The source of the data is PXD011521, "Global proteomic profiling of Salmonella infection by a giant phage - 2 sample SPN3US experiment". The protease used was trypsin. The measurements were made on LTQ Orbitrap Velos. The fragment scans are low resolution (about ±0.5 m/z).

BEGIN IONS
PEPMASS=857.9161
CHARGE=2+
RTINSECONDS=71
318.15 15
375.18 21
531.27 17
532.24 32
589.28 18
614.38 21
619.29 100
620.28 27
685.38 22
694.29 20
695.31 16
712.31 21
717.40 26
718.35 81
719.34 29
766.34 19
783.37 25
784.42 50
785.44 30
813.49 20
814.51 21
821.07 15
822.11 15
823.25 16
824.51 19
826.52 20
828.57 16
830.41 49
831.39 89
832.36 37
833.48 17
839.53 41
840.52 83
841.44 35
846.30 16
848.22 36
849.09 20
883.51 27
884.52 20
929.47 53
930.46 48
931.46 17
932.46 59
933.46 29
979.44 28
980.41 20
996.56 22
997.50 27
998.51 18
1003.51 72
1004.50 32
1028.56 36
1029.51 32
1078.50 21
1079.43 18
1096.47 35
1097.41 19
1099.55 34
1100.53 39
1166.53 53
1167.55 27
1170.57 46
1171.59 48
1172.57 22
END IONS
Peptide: TFNDAYATLVSDVGNK (very high)
Modified residues: none; Elemental formula: C75H115N19O27; Monoisotopic mass: 1713.8210 Da; Intensity explained: 45%; Bonds covered: 8 of 15; Observed mass: 1713.818 Da; Residues whose order the peaks leave open: T1-A5, D12-V13, G14-K16
Matched peaks: y3 = 318.15 | b5-H2O = 531.27 | y5 = 532.24 | y6 = 619.29 | y6 13C = 620.28 | b6-H2O = 694.29 | b6 = 712.31 | y7 = 718.35 | y7 13C = 719.34 | b7-NH3 = 766.34 | b7 = 783.37 | y8 = 831.39 | y8 13C = 832.36 | y9 = 932.46 | y9 13C = 933.46 | b9-H2O = 979.44 | b9 = 997.50 | b9 13C = 998.51 | y10 = 1003.51 | y10 13C = 1004.50 | b10-H2O = 1078.50 | b10 = 1096.47 | b10 13C = 1097.41 | y11 = 1166.53 | y11 13C = 1167.55